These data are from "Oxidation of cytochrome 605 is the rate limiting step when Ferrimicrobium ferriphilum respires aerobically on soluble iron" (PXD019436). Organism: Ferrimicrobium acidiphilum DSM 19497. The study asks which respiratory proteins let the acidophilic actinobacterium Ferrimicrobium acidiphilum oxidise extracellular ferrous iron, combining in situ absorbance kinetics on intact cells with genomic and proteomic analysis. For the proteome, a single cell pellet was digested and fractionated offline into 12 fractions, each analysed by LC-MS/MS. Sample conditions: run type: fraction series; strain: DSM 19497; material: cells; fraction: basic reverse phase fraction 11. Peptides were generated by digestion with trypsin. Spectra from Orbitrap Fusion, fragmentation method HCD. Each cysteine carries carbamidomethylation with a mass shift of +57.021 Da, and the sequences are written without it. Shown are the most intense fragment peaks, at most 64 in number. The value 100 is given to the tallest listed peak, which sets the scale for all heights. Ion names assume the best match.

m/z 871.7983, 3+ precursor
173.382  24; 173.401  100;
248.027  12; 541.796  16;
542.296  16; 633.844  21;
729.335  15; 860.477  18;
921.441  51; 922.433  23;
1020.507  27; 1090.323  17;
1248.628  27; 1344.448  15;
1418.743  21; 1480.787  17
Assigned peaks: y8 921.441; y9 1020.507; y11 1248.628; y13 1418.743; b14 1480.787
Leading candidate: IQSLSPEEVVLAVDLVNADEFVAR
Confidence: weak, 60%
Measured neutral mass: 2612.373 Da